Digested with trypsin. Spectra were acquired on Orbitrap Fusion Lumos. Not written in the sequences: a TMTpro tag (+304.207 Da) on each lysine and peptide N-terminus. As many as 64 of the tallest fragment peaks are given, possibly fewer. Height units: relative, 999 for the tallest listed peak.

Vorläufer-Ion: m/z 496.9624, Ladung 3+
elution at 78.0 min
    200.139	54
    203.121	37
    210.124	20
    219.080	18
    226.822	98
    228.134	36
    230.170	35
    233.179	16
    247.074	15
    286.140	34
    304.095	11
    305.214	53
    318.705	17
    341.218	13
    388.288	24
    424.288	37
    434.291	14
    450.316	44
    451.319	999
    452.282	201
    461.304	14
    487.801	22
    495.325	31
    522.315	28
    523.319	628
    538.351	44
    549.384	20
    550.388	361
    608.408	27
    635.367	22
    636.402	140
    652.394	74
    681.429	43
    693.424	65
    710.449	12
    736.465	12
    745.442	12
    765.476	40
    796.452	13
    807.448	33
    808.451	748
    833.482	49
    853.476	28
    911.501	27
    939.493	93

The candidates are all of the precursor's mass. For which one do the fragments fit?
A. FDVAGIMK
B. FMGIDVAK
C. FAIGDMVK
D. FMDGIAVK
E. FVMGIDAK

C. Match counts for b and y ions: 2 for A, 3 for B, 12 for C, 4 for D and 2 for E.

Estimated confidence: 99%
Fragment annotation:
- 451.319: y1+
- 550.388: y2+
- 681.429: y3+
- 341.218: y3++
- 796.452: y4+
- 853.476: y5+
- 452.282: b1+
- 523.319: b2+
- 636.402: b3+
- 693.424: b4+
- 808.451: b5+
- 939.493: b6+
- 434.291: y1-NH3+
- 424.288: a1+
- 495.325: a2+
- 608.408: a3+
- 911.501: a6+
- 219.080: internal DM-CO
- 247.074: internal DM
- 286.140: internal IGD
- 304.095: internal GDM
- 305.214: intact tag